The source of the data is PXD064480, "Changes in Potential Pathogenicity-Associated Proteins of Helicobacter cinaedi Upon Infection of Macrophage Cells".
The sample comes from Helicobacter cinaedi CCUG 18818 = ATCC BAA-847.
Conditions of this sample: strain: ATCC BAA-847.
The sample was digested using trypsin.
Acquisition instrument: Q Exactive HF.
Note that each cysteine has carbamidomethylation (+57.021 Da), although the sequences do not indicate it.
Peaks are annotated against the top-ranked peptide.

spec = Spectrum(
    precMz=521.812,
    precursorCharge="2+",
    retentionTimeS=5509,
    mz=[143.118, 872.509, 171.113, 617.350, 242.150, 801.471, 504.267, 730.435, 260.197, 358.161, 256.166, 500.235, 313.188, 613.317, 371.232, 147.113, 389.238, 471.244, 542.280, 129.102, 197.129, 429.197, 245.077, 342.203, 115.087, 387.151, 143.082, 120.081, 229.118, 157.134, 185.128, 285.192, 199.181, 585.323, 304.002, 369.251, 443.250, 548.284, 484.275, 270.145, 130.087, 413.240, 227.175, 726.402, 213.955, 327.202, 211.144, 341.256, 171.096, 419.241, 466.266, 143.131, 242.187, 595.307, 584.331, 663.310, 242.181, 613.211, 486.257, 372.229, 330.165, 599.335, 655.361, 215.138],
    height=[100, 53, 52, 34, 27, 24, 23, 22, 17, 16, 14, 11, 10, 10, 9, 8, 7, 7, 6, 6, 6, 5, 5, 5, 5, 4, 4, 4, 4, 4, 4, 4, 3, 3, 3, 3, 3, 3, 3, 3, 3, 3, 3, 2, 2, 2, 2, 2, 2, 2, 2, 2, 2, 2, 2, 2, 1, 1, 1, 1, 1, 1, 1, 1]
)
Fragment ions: 147.11 is y1, 260.20 is y2, 389.24 is y3, 504.27 is y4, 617.35 is y5, 730.44 is y6, 801.47 is y7, 872.51 is y8, 171.11 is b2, 242.15 is b3, 313.19 is b4, 129.10 is y1-H2O, 130.09 is y1-NH3, 242.19 is y2-H2O, 371.23 is y3-H2O, 486.26 is y4-H2O, 599.34 is y5-H2O, 143.12 is a2, 285.19 is a4, 115.09 is internal AA-CO, 143.08 is internal AA, 157.13 is internal AI-CO, 185.13 is internal AI, 199.18 is internal II-CO, 227.18 is internal II, 229.12 is internal ID, 245.08 is internal DE, 256.17 is internal AAI, 342.20 is internal IID, 358.16 is internal IDE, 369.25 is internal AAII, 413.24 is internal AIID, 471.24 is internal IIDE
Candidates, best first:
#1 AVAAIIDELK, 99%
Modified residues: none
Chemical formula: C47H83N11O15
Monoisotopic mass: 1041.6070 Da
Share of listed intensity explained: 83%
Backbone bonds with an ion: 8 of 9
From protein: Chaperonin GroEL (groEL, A0AAI8QI73)
Protein positions: 122-131
Taxon: Helicobacter cinaedi